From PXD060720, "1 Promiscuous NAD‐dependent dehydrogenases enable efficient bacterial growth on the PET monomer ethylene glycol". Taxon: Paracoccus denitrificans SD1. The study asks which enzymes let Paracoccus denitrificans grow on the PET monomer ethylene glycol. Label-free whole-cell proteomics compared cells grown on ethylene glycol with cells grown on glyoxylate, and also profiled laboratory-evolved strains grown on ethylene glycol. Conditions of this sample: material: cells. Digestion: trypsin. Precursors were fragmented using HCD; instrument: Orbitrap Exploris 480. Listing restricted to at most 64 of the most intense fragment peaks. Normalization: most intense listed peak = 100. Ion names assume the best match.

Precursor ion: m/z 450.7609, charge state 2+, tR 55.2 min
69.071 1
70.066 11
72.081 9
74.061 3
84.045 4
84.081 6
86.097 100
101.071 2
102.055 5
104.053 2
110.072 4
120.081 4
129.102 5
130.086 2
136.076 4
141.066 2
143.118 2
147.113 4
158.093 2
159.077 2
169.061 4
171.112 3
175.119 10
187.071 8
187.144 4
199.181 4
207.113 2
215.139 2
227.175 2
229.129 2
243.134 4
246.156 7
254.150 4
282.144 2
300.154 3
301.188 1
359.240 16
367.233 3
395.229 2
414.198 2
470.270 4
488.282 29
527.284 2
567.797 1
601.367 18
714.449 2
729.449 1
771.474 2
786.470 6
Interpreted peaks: 175.119 is y(1) +R, 246.156 is y(2) +A, 359.240 is y(3) +L, 488.282 is y(4) +E, 601.367 is y(5) +L, 301.188 is y(5)(2+), 714.449 is y(6) +L, 771.474 is y(7) +G, 187.071 is b(2) +EG, 300.154 is b(3) +L, 158.093 is y(1)-NH3, 229.129 is y(2)-NH3, 470.270 is y(4)-H2O, 169.061 is b(2)-H2O, 282.144 is b(3)-H2O, 395.229 is b(4)-H2O, 102.055 is a(1), 159.077 is a(2), 143.118 is internal GL-CO, 171.112 is internal GL, 199.181 is internal LL-CO, 215.139 is internal LE-CO, 227.175 is internal LL, 243.134 is internal LE, 84.045 is E-H2O immonium, 86.097 is L/I immonium
Proposed peptide: EGLLELAR
Confidence: 99%
Competing matches: none found
PTMs: none
Chemical formula: C39H69N11O13
Theoretical neutral mass: 899.5076 Da
Share of listed intensity explained: 74%
Bonds covered: 7 of 7
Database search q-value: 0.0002
From protein: 2-dehydro-3-deoxy-L-arabinonate dehydratase (Pden_4666, A1BB33)
Position in protein: 292-299